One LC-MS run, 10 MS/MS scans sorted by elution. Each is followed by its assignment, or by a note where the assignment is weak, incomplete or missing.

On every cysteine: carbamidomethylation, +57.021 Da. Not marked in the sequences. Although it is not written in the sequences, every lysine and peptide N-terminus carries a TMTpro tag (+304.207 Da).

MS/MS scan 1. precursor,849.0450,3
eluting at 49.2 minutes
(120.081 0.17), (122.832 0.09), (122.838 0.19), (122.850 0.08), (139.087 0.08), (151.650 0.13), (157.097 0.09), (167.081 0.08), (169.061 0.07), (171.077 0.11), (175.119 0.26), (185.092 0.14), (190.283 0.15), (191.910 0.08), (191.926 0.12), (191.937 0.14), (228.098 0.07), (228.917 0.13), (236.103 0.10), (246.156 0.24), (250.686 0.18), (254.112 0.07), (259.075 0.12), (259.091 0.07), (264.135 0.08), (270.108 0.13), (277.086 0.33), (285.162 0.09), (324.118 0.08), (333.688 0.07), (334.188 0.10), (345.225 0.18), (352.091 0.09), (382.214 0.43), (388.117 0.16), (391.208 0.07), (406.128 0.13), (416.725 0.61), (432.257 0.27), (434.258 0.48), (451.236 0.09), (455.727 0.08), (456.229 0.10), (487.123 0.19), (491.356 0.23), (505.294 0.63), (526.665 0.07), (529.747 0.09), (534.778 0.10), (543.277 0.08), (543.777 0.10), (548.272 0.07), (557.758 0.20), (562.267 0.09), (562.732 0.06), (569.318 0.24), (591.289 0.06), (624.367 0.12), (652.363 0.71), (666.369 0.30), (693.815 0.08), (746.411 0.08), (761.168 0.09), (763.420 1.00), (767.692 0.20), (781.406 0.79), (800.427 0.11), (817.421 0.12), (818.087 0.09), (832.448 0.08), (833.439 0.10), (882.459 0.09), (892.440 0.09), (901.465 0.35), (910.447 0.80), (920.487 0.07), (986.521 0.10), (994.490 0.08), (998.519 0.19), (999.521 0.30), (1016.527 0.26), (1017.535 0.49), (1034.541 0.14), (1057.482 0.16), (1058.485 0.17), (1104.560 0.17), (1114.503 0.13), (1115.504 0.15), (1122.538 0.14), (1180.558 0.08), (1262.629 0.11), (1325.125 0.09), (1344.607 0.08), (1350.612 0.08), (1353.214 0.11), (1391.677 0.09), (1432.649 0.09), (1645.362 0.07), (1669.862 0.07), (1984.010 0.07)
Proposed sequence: EAFEEM(ox)EGTSPSS(ph)PPHSVAR 95%
Peaks accounted for: 175.119 -> y_1; 246.156 -> y_2; 345.225 -> y_3; 432.257 -> y_4; 569.318 -> y_5; 285.162 -> y_5(2+); 666.369 -> y_6; 333.688 -> y_6(2+); 763.420 -> y_7; 382.214 -> y_7(2+); 1114.503 -> y_10; 557.758 -> y_10(2+); 434.258 -> b_1; 505.294 -> b_2; 652.363 -> b_3; 781.406 -> b_4; 910.447 -> b_5; 1057.482 -> b_6; 1344.607 -> b_9; 832.448 -> y_8-H3PO4; 416.725 -> y_8-H3PO4(2+); 1016.527 -> y_10-H3PO4; 892.440 -> b_5-H2O; 624.367 -> a_3; 882.459 -> a_5; 157.097 -> int SP-CO; 167.081 -> int SP-H2O; 185.092 -> int SP; 259.075 -> int EM(ox)-H2O; 259.091 -> int EE; 277.086 -> int EM(ox); 352.091 -> int PSS(ph); 388.117 -> int EEM(ox)-H2O; 406.128 -> int EEM(ox); 120.081 -> immonium F; 1058.485 -> b_6 13C; 1115.504 -> y_10 13C

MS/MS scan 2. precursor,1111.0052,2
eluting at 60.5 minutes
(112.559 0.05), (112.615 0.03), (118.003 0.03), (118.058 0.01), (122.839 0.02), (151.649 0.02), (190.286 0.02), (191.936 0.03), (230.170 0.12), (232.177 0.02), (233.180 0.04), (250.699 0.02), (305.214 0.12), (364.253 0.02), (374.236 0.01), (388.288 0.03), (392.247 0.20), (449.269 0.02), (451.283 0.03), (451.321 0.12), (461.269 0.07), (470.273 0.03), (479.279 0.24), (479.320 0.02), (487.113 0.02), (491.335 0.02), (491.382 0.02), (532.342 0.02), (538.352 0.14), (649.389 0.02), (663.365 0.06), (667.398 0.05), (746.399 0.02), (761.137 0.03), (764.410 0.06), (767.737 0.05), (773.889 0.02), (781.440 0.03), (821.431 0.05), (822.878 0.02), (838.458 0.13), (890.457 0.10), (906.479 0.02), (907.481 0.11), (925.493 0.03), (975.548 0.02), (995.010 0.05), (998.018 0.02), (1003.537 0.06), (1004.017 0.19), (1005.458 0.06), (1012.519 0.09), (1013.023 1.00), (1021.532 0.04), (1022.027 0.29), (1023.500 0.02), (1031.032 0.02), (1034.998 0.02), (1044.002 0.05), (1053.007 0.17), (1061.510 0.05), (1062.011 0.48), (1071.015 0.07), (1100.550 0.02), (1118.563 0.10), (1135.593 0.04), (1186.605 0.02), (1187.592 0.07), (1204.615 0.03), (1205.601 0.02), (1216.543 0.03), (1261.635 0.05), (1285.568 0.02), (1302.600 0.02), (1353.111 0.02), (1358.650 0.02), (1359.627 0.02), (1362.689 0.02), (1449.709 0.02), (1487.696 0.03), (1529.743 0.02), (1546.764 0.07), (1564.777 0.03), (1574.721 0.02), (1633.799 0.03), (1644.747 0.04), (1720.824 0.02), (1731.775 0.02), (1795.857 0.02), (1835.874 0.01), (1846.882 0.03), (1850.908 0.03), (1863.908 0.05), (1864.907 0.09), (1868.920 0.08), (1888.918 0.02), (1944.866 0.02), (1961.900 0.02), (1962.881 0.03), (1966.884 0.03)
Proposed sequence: SSPSTGS(ph)LDS(ph)GNESK 99%
Peaks accounted for: 451.321 -> y_1; 538.352 -> y_2; 667.398 -> y_3; 781.440 -> y_4; 838.458 -> y_5; 1005.458 -> y_6; 392.247 -> b_1; 479.279 -> b_2; 663.365 -> b_4; 764.410 -> b_5; 821.431 -> b_6; 1216.543 -> b_9; 649.389 -> y_3-H2O; 907.481 -> y_6-H3PO4; 1135.593 -> y_8-H3PO4; 1302.600 -> y_9-H3PO4; 1644.747 -> y_13-H3PO4; 822.878 -> y_13-H3PO4(2+); 1731.775 -> y_14-H3PO4; 461.269 -> b_2-H2O; 746.399 -> b_5-H2O; 890.457 -> b_7-H3PO4; 1003.537 -> b_8-H3PO4; 1118.563 -> b_9-H3PO4; 1285.568 -> b_10-H3PO4; 364.253 -> a_1; 451.283 -> a_2; 1062.011 -> precursor-H3PO4(2+); 305.214 -> cleaved tag

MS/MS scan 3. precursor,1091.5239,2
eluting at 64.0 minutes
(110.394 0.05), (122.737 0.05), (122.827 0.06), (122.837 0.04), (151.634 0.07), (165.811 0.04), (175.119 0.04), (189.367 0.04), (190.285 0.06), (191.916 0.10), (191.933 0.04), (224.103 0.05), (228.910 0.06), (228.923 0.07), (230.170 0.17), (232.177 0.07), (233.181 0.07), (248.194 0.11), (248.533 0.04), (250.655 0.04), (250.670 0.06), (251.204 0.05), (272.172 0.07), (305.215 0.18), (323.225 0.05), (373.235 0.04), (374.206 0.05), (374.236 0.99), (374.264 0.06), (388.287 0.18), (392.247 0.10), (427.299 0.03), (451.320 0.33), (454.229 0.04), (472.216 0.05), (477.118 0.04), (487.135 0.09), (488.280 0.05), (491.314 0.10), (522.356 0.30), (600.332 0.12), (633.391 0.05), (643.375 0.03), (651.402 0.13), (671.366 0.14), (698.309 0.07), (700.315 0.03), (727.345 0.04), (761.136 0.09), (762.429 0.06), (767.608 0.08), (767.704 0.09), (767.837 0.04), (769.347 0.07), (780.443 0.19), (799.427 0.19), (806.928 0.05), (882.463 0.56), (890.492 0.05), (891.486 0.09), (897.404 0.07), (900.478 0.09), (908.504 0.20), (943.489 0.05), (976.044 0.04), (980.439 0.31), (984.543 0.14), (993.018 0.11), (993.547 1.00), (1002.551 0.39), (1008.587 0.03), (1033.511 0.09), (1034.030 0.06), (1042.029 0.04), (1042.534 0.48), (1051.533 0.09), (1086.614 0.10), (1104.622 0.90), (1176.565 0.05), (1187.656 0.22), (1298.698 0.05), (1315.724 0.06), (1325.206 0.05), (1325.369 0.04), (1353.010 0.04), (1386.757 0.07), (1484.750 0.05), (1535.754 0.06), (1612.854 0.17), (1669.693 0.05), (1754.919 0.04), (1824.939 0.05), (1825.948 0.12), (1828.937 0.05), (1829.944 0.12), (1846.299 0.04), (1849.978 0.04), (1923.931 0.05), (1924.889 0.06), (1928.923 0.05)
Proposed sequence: S(ph)PEAQT(ph)PVQEEAK 99%
Peaks accounted for: 451.320 -> y_1; 522.356 -> y_2; 651.402 -> y_3; 780.443 -> y_4; 908.504 -> y_5; 1104.622 -> y_7; 472.216 -> b_1; 698.309 -> b_3; 769.347 -> b_4; 897.404 -> b_5; 633.391 -> y_3-H2O; 762.429 -> y_4-H2O; 890.492 -> y_5-H2O; 1086.614 -> y_7-H2O; 1187.656 -> y_8-H3PO4; 1315.724 -> y_9-H3PO4; 1386.757 -> y_10-H3PO4; 1612.854 -> y_12-H3PO4; 806.928 -> y_12-H3PO4(2+); 600.332 -> b_3-H3PO4; 671.366 -> b_4-H3PO4; 799.427 -> b_5-H3PO4; 980.439 -> b_6-H3PO4; 1176.565 -> b_8-H3PO4; 1042.534 -> precursor-H3PO4(2+); 454.229 -> int PVQE; 305.215 -> cleaved tag

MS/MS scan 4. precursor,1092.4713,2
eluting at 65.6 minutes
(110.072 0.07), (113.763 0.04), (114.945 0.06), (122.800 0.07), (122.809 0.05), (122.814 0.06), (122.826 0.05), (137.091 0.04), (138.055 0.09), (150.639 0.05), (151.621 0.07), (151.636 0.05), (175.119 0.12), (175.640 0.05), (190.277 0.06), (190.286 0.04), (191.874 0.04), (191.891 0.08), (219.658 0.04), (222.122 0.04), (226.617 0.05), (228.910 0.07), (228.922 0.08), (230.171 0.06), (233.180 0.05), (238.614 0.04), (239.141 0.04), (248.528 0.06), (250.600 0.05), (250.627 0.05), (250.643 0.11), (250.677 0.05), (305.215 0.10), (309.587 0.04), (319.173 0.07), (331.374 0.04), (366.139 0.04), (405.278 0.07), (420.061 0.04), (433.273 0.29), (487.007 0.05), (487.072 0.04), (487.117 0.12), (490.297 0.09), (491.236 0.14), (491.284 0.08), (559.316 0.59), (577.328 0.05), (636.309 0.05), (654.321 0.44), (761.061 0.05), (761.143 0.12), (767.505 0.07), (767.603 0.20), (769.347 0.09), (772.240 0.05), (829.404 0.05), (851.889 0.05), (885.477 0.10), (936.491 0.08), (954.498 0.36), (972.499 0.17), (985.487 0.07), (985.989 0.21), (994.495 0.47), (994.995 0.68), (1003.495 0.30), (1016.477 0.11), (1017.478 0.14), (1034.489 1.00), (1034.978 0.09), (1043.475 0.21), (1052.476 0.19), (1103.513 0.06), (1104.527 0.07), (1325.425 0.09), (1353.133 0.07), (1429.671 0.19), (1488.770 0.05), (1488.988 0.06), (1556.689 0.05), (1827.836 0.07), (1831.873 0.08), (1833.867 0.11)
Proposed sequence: QGS(ph)PTQS(ph)PPADTSFGSR 98%
Peaks accounted for: 175.119 -> y_1; 319.173 -> y_3; 654.321 -> y_6; 769.347 -> y_7; 1034.489 -> y_10; 433.273 -> b_1; 490.297 -> b_2; 636.309 -> y_6-H2O; 1016.477 -> y_10-H2O; 1103.513 -> y_11-H3PO4; 1429.671 -> y_14-H3PO4; 559.316 -> b_3-H3PO4; 885.477 -> b_6-H3PO4; 1052.476 -> b_7-H3PO4; 405.278 -> a_1; 1043.475 -> precursor-H3PO4(2+); 305.215 -> cleaved tag; 1017.478 -> y_10-H2O 13C

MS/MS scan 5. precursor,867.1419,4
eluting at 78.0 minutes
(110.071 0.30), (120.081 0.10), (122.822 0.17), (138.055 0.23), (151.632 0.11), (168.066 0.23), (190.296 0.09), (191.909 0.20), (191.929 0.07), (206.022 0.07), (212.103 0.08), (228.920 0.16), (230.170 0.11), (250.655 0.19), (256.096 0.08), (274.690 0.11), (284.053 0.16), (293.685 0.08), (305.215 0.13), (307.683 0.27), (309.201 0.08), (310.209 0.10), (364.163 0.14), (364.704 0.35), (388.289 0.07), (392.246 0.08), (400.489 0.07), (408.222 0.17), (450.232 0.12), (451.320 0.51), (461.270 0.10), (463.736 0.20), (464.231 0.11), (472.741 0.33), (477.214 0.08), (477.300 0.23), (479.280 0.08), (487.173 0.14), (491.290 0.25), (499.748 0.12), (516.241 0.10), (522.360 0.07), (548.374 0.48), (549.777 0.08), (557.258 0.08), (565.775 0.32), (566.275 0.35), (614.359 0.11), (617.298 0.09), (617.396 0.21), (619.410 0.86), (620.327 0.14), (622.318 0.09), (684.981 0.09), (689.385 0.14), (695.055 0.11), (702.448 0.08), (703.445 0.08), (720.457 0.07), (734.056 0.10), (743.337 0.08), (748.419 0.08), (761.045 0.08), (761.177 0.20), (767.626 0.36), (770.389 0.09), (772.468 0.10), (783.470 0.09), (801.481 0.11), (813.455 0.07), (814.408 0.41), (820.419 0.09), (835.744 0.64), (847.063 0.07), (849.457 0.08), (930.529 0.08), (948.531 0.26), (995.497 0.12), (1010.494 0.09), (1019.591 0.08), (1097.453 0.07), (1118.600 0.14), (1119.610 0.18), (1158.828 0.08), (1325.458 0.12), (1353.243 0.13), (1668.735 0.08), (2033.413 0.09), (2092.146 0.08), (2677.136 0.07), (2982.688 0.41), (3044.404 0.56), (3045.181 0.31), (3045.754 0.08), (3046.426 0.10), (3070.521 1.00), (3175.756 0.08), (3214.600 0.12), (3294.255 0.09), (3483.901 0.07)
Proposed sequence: TAHNSEADLEES(ph)FNEHELEPSS(ph)PK 98%
Peaks accounted for: 451.320 -> y_1; 548.374 -> y_2; 274.690 -> y_2(2+); 450.232 -> y_5(2+); 477.300 -> b_2; 614.359 -> b_3; 307.683 -> b_3(2+); 364.704 -> b_4(2+); 408.222 -> b_5(2+); 472.741 -> b_6(2+); 565.775 -> b_8(2+); 622.318 -> b_9(2+); 617.396 -> y_3-H3PO4; 309.201 -> y_3-H3PO4(2+); 801.481 -> y_5-H3PO4; 930.529 -> y_6-H3PO4; 1010.494 -> y_6-H2O; 463.736 -> b_6-H2O(2+); 464.231 -> b_6-NH3(2+); 499.748 -> b_7-NH3(2+); 557.258 -> b_8-NH3(2+); 110.071 -> immonium H; 120.081 -> immonium F; 305.215 -> cleaved tag; 566.275 -> b_8(2+) 13C

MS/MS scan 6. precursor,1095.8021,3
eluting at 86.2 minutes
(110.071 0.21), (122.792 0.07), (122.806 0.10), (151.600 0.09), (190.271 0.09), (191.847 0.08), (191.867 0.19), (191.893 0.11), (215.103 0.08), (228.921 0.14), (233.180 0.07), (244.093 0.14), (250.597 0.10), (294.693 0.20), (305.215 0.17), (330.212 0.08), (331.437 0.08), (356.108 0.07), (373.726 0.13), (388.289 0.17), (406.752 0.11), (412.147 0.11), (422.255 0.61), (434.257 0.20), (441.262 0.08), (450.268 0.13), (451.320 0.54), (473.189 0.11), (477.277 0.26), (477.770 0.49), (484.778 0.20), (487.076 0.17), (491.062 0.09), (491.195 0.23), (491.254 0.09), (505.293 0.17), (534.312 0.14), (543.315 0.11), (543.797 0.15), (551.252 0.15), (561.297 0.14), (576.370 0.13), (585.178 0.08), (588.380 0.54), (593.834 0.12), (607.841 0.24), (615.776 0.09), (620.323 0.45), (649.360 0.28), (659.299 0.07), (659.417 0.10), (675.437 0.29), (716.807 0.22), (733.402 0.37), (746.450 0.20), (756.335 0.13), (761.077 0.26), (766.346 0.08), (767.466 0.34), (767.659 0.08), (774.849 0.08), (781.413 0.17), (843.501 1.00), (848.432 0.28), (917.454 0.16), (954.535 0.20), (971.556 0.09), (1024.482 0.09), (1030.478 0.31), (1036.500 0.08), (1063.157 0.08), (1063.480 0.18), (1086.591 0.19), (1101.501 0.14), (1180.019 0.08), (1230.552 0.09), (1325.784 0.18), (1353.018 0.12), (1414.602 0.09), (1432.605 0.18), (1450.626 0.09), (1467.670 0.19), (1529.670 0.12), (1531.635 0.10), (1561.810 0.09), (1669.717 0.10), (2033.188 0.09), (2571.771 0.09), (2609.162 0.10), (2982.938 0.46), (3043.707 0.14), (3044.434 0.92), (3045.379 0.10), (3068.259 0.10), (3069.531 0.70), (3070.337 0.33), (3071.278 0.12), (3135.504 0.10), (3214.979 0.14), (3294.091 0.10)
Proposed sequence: EADIDS(ph)SDES(ph)DVEEDVDQPSAHK 40% or EADIDS(ph)S(ph)DESDVEEDVDQPSAHK 35% or EADIDSS(ph)DES(ph)DVEEDVDQPSAHK 20%
The fragments leave the site open.
Peaks accounted for for the leading candidate: 451.320 -> y_1; 588.380 -> y_2; 294.693 -> y_2(2+); 659.417 -> y_3; 330.212 -> y_3(2+); 746.450 -> y_4; 373.726 -> y_4(2+); 843.501 -> y_5; 422.255 -> y_5(2+); 971.556 -> y_6; 1086.591 -> y_7; 543.797 -> y_7(2+); 434.257 -> b_1; 505.293 -> b_2; 620.323 -> b_3; 733.402 -> b_4; 848.432 -> b_5; 954.535 -> y_6-NH3; 477.277 -> y_6-H2O(2+); 477.770 -> y_6-NH3(2+); 917.454 -> b_6-H3PO4; 473.189 -> int DVEE; 110.071 -> immonium H; 305.215 -> cleaved tag

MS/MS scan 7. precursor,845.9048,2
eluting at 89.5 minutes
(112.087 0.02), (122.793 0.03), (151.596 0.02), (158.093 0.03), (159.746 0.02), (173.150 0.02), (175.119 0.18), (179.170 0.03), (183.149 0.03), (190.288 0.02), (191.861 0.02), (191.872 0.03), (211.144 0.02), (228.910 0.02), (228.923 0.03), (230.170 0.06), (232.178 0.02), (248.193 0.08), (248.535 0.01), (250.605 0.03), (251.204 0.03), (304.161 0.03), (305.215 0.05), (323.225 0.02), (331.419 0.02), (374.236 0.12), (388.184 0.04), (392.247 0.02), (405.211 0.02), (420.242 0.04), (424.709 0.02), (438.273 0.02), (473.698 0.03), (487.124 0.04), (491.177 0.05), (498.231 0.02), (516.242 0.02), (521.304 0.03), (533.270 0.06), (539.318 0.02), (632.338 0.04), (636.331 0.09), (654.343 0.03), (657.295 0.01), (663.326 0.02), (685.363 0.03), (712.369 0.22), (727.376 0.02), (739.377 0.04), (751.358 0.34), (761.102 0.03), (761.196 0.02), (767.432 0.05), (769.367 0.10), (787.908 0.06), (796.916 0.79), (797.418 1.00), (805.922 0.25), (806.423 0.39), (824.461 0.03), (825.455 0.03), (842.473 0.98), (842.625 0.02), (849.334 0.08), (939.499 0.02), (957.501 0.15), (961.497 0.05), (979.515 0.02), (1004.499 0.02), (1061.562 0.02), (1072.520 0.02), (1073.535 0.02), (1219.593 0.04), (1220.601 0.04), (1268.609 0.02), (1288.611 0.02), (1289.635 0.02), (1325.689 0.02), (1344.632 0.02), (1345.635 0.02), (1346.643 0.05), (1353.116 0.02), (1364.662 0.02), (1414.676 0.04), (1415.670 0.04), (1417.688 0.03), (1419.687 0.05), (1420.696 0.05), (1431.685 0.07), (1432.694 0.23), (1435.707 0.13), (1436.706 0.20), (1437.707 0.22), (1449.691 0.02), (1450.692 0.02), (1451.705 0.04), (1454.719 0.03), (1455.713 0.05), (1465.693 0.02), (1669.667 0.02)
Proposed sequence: S(ph)FDDPIVQTER 99%
Peaks accounted for: 175.119 -> y_1; 304.161 -> y_2; 405.211 -> y_3; 533.270 -> y_4; 632.338 -> y_5; 842.473 -> y_7; 957.501 -> y_8; 1072.520 -> y_9; 1219.593 -> y_10; 849.334 -> b_4; 158.093 -> y_1-NH3; 388.184 -> y_3-NH3; 516.242 -> y_4-NH3; 824.461 -> y_7-H2O; 825.455 -> y_7-NH3; 939.499 -> y_8-H2O; 521.304 -> b_2-H3PO4; 636.331 -> b_3-H3PO4; 751.358 -> b_4-H3PO4; 961.497 -> b_6-H3PO4; 796.916 -> precursor-H3PO4(2+); 438.273 -> int PIVQ; 539.318 -> int PIVQT; 112.087 -> immonium R-NH3; 305.215 -> cleaved tag; 797.418 -> precursor-H3PO4(2+) 13C; 1220.601 -> y_10 13C

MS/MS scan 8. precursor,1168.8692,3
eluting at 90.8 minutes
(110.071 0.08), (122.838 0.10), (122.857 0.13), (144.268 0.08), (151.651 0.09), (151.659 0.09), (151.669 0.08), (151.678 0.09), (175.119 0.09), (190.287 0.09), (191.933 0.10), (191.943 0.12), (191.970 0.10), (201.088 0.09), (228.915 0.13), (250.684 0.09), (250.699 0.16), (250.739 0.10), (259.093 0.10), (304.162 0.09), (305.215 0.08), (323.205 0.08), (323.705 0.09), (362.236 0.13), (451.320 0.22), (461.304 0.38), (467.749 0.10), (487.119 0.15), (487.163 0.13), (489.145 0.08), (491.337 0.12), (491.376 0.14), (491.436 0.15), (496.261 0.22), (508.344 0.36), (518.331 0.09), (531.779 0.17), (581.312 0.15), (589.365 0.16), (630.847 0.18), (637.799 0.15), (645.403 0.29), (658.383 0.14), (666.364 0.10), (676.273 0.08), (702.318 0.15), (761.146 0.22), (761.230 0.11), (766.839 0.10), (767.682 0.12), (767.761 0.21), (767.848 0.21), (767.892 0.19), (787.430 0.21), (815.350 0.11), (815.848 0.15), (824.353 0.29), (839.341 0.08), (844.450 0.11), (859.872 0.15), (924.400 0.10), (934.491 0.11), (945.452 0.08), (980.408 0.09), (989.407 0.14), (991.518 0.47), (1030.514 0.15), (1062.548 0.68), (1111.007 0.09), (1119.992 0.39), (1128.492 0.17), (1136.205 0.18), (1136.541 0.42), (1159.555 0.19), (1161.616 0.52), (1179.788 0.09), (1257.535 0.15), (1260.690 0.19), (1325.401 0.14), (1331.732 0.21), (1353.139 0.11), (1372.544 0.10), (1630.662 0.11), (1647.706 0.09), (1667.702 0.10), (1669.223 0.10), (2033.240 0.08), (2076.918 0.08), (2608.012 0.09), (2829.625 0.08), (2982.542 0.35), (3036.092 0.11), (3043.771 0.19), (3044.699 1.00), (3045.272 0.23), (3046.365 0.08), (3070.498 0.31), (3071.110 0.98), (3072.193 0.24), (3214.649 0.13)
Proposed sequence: GVGAS(ph)EGGEEDEEDAEEVAVVAGSSDHGK 99%
Peaks accounted for: 451.320 -> y_1; 508.344 -> y_2; 645.403 -> y_3; 323.205 -> y_3(2+); 934.491 -> y_6; 467.749 -> y_6(2+); 991.518 -> y_7; 496.261 -> y_7(2+); 1062.548 -> y_8; 531.779 -> y_8(2+); 1161.616 -> y_9; 581.312 -> y_9(2+); 1260.690 -> y_10; 630.847 -> y_10(2+); 1331.732 -> y_11; 666.364 -> y_11(2+); 362.236 -> b_1; 461.304 -> b_2; 518.331 -> b_3; 589.365 -> b_4; 1128.492 -> b_9; 1257.535 -> b_10; 1372.544 -> b_11; 1630.662 -> b_13; 658.383 -> b_5-H3PO4; 787.430 -> b_6-H3PO4; 844.450 -> b_7-H3PO4; 1030.514 -> b_9-H3PO4; 1159.555 -> b_10-H3PO4; 1647.706 -> b_14-H3PO4; 1136.205 -> precursor-H3PO4(3+); 489.145 -> int DEED; 110.071 -> immonium H; 305.215 -> cleaved tag; 1136.541 -> precursor-H3PO4(3+) 13C

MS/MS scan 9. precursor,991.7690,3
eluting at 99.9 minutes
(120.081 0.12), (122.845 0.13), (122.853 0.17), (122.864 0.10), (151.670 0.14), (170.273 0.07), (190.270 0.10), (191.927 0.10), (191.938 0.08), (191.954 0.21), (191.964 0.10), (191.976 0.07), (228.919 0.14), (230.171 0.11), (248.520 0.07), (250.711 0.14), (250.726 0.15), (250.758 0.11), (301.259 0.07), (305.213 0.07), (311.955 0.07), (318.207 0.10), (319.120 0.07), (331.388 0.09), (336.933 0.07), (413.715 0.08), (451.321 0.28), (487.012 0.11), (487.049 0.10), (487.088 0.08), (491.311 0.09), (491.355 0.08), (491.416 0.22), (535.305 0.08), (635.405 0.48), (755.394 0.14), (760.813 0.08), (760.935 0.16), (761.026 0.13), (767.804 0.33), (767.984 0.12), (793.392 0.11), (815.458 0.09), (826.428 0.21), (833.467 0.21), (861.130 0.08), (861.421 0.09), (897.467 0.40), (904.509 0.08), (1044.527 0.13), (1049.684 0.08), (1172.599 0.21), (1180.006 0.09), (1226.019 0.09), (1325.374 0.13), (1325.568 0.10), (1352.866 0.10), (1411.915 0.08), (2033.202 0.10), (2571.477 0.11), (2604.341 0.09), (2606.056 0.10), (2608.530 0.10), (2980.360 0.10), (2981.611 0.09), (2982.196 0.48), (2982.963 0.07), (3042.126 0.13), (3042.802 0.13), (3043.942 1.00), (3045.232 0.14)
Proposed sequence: TEGYAAFQEDS(ph)SGDEAES(ph)PSK 50% or TEGYAAFQEDSS(ph)GDEAES(ph)PSK 40%
The fragments leave the site open.
Peaks accounted for for the leading candidate: 451.321 -> y_1; 635.405 -> y_3; 318.207 -> y_3(2+); 535.305 -> b_2; 755.394 -> b_4; 826.428 -> b_5; 897.467 -> b_6; 1044.527 -> b_7; 1172.599 -> b_8; 833.467 -> y_5-H3PO4; 904.509 -> y_6-H3PO4; 120.081 -> immonium F; 305.213 -> cleaved tag

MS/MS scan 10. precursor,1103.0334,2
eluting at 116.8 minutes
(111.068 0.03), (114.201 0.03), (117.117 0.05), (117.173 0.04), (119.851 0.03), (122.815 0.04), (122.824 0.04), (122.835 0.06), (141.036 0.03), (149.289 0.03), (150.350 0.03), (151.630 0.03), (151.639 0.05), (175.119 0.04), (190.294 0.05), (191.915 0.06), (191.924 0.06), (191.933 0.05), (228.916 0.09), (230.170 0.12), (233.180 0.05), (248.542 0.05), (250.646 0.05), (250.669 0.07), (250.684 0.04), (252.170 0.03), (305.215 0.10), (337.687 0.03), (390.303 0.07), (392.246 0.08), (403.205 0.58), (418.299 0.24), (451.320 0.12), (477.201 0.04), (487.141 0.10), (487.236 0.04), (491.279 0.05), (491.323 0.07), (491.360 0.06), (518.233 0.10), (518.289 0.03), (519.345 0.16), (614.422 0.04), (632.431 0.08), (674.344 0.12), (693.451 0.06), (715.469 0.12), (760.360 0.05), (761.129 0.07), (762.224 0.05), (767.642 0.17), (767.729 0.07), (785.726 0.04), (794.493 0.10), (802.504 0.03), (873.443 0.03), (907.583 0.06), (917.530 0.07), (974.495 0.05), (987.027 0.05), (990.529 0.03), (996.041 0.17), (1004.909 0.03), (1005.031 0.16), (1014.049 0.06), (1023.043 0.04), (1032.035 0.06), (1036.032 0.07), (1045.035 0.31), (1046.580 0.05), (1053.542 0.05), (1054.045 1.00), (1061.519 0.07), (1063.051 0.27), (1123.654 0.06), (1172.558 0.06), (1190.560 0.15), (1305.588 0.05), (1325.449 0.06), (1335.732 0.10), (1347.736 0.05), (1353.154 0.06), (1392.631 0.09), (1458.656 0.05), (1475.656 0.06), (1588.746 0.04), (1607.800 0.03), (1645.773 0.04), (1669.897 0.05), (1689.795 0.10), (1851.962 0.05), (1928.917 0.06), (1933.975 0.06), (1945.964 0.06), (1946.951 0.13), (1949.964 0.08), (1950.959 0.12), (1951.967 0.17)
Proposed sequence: LTLT(ph)SDESTLIEDGNGR 90% or LTLTS(ph)DESTLIEDGNGR 5%
The fragments leave the site open.
Peaks accounted for for the leading candidate: 175.119 -> y_1; 403.205 -> y_4; 518.233 -> y_5; 760.360 -> y_7; 873.443 -> y_8; 974.495 -> y_9; 1061.519 -> y_10; 1190.560 -> y_11; 1305.588 -> y_12; 1392.631 -> y_13; 418.299 -> b_1; 519.345 -> b_2; 632.431 -> b_3; 1172.558 -> y_11-H2O; 1475.656 -> y_14-H3PO4; 1588.746 -> y_15-H3PO4; 1689.795 -> y_16-H3PO4; 614.422 -> b_3-H2O; 715.469 -> b_4-H3PO4; 802.504 -> b_5-H3PO4; 917.530 -> b_6-H3PO4; 1046.580 -> b_7-H3PO4; 1347.736 -> b_10-H3PO4; 390.303 -> a_1; 1054.045 -> precursor-H3PO4(2+); 305.215 -> cleaved tag

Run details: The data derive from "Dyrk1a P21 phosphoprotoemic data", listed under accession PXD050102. Sample: Mus musculus. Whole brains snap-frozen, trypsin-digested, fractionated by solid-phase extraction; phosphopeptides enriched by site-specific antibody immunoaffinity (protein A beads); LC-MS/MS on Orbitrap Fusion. Sample conditions: material: whole brain; time: postnatal day 21; extract: phosphopeptide immunoaffinity enrichment. Protease for the digest: trypsin. Instrument: Orbitrap Fusion, HCD.